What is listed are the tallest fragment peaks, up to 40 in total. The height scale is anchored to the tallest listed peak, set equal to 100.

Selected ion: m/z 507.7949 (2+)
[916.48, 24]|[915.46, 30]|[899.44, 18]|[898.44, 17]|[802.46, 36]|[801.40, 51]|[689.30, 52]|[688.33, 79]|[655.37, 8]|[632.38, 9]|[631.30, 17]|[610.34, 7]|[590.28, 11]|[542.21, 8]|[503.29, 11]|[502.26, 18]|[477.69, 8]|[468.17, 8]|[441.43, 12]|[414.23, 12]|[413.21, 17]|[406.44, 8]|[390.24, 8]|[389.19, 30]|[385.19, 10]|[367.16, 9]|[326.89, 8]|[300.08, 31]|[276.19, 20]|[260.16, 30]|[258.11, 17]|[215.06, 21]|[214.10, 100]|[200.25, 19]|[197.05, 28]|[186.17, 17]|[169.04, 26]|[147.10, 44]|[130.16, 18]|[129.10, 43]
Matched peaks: 214.10: b2, 688.33: y6, 801.40: y7, 147.10: y1, 129.10: y1-H2O, 915.46: y8, 389.19: y3, 197.05: b2-NH3, 276.19: y2, 502.26: y4, 186.17: a2, 898.44: y8-NH3, 258.11: y2-H2O, 631.30: y5, 632.38: y5 isotope, 367.16: b4-NH3, 390.24: y3 isotope
Assignment: VNIGEILEK
Confidence: secure, 99%
Modifications: none | Explained intensity: 57% | Precursor neutral mass: 1013.575 Da | Order not shown by the fragments: none

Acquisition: The sample derives from Xenopus laevis. Proteins were digested with trypsin. Fragmentation: HCD; instrument: Orbitrap Fusion. MS2 resolution: low (0.5 m/z tolerance).